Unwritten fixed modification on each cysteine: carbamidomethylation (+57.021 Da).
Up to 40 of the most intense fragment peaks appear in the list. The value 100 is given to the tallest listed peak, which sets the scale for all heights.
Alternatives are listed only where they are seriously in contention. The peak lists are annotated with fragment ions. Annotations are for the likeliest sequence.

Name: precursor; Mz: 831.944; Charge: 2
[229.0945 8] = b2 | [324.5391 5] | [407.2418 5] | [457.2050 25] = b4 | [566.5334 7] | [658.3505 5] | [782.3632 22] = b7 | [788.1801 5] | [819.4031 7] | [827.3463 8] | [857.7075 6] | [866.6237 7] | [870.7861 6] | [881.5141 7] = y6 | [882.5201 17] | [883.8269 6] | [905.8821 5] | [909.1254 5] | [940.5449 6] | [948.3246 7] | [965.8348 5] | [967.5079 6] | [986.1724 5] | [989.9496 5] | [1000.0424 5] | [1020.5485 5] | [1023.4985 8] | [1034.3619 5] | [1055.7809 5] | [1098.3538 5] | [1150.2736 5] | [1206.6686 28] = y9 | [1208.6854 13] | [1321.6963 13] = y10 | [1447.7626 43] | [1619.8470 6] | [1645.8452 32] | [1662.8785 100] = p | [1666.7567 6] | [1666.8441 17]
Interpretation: NNLDPDLPYK(hib)FLK (speculative, 30%); or NNLDPDLPYKFLK(hib) (speculative, 5%)
Same sequence; the site is what is uncertain.
Observed mass: 1661.873 Da

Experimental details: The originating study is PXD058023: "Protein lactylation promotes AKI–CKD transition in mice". The sample derives from Mus musculus. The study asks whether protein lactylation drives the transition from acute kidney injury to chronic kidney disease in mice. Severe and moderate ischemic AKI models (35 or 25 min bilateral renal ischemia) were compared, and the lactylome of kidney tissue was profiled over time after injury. Conditions of this sample: material: kidney. The proteins underwent trypsin digestion. Run on timsTOF Pro. Note that fragments of known charge are reported as if singly charged.